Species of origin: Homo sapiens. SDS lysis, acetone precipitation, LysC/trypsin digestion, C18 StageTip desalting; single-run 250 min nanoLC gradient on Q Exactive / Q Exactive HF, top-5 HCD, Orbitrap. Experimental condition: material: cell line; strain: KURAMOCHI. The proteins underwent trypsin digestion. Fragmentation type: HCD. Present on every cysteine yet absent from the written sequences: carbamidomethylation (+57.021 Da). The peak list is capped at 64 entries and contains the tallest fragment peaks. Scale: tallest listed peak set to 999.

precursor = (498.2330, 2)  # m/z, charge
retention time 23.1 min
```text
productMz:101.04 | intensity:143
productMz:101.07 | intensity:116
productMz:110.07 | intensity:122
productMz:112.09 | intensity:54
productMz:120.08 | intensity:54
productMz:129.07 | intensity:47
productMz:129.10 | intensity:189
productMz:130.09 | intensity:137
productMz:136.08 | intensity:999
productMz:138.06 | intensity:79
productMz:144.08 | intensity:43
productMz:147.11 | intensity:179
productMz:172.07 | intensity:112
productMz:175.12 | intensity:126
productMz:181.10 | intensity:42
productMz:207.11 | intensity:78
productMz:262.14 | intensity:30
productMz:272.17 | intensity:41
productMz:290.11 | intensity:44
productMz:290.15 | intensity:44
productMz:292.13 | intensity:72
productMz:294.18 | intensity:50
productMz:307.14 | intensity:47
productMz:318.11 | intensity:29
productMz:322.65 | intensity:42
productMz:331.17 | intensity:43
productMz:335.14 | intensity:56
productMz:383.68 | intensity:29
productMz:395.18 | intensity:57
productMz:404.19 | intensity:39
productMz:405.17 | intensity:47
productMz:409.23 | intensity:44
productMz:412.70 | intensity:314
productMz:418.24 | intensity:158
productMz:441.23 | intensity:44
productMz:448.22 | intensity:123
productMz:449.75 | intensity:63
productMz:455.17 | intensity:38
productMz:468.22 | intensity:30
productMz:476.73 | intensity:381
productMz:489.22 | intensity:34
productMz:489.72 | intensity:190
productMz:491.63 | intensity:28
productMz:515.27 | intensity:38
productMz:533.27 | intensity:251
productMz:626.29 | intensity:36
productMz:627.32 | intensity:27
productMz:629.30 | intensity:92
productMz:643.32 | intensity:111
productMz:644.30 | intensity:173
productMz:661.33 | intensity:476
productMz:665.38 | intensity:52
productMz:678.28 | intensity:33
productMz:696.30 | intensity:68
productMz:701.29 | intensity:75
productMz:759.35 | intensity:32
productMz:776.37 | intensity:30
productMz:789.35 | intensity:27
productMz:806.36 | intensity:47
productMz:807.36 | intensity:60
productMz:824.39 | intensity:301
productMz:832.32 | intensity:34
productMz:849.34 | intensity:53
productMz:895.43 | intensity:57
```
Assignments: y(1) +K (147.11), y(2) +D (262.14), y(3) +R (418.24), y(4) +D (533.27), y(5) +Q (661.33), y(5)^2+ (331.17), y(6) +Y (824.39), y(6)^2+ (412.70), y(7) +A (895.43), y(7)^2+ (448.22), b(1) +(carb)-G (101.04), b(2) +A (172.07), b(3) +Y (335.14), b(7) (849.34), y(1)-18 (129.10), y(1)-17 (130.09), y(5)-18 (643.32), y(5)-17 (644.30), y(5)-17^2+ (322.65), y(6)-17 (807.36), y(6)-17^2+ (404.19), b(7)-17 (832.32), a(2) (144.08), a(3) (307.14), parent-18^2+ (489.22), parent-17^2+ (489.72), internal YQ (292.13), Imm-Q (101.07), Imm-R-17 (112.09), Imm-Y (136.08)
Peptide call: (carb)-GAYQDRDK
Match probability: 0.99
Formula: C40H62N14O16
Source protein: T-complex protein 1 subunit delta (CCT4, P50991)
Taxon: Homo sapiens
Precursor neutral mass: 994.451 Da
Stretches of unproven order: none